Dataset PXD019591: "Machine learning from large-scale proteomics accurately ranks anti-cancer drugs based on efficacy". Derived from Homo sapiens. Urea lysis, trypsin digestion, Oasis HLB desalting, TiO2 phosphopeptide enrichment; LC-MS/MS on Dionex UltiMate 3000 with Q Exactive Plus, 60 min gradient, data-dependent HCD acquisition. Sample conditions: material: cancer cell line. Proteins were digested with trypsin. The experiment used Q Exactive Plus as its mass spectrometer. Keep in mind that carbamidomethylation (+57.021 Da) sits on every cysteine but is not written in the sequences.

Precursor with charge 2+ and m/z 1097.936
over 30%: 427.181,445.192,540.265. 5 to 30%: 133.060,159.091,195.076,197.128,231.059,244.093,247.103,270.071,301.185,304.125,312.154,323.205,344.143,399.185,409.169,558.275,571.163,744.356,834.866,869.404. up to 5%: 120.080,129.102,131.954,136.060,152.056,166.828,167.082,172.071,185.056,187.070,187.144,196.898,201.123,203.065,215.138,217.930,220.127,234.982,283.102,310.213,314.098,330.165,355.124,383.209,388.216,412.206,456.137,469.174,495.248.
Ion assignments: 133.060 -> y(1); 247.103 -> y(2); 304.125 -> y(3); 231.059 -> b(2); 344.143 -> b(3); 445.192 -> b(4); 558.275 -> b(5); 744.356 -> b(6); 427.181 -> b(4)-H2O; 540.265 -> b(5)-H2O; 203.065 -> a(2); 172.071 -> internal GN; 187.070 -> internal GE; 187.144 -> internal LT-CO; 197.128 -> internal LT-H2O; 215.138 -> internal LT; 244.093 -> internal DQ; 312.154 -> internal N[Deamidated]LT-H2O; 330.165 -> internal N[Deamidated]LT; 159.091 -> Imm-W
Rank 1: DN[Deamidated]LTLWTSDQQDDDGGEGNN
Estimated confidence: very likely, 85%
Not ruled out: something else - long shot, 15%
PTMs: deamidation on N2; Molecular formula: C87H127N25O42; Theoretical neutral mass: 2193.8570 Da; Intensity explained: 65%; Bonds covered: 8 of 19; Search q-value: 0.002; Protein match: 14-3-3 protein gamma (YWHAG, P61981); Position in protein: 228-247; Organism: Homo sapiens; Observed mass: 2193.857 Da